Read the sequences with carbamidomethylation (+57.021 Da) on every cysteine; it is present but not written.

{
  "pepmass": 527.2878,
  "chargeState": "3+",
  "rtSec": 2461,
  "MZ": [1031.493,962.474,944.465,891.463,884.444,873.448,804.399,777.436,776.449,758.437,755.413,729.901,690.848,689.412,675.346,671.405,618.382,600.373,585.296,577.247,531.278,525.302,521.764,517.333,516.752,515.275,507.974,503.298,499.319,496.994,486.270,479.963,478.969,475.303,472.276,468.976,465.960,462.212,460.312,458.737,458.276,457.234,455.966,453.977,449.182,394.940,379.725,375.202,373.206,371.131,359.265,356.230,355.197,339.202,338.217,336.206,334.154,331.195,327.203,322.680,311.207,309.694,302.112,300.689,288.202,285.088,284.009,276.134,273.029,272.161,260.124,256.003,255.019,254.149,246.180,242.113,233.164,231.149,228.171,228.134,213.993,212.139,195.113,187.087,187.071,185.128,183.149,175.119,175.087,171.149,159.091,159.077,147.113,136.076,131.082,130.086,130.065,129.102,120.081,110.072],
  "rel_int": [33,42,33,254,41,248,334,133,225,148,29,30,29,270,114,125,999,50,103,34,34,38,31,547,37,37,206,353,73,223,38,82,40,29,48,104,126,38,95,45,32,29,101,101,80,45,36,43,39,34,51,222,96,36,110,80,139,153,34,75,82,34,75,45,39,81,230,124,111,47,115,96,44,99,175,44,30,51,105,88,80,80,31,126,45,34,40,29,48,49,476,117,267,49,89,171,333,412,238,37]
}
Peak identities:
mz,ion
120.081,imm(F)
129.102,y1-H2O
130.086,y1-NH3
131.082,internal SA-CO
147.113,y1
159.077,internal SA
159.091,imm(W)
228.134,internal VQ
228.171,b2
242.113,internal SAT-H2O
246.180,y2
254.149,internal GTL-H2O
260.124,internal SAT
272.161,internal GTL
276.134,internal QF
300.689,y6-H2O^2
302.112,internal WD
309.694,y6^2
334.154,internal FW
336.206,y7-H2O^2
338.217,b3-H2O
339.202,b3-NH3
356.230,b3
359.265,y3
373.206,internal TGTL
375.202,internal VQF
379.725,y8-H2O^2
449.182,internal FWD
460.312,y4
462.212,internal QFW
475.303,a4
486.270,b4-NH3
499.319,y5-H2O
503.298,b4
517.333,y5
600.373,y6-H2O
618.382,y6
671.405,y7-H2O
689.412,y7
758.437,y8-H2O
776.449,y8
804.399,b6
944.465,b8-H2O
962.474,b8
Plausible peptides:
- KVQFWDSATGTLVK (very strong)
Elemental formula: C73H114N18O21
Theoretical neutral mass: 1578.8406 Da
Precursor error: +0.6 ppm
Cleavages seen: 11 of 13
Neutral mass: 1578.842 Da
Order not shown by the fragments: K1-V2, W5-D6

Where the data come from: Sample species: Homo sapiens. Fragment ions were generated by HCD.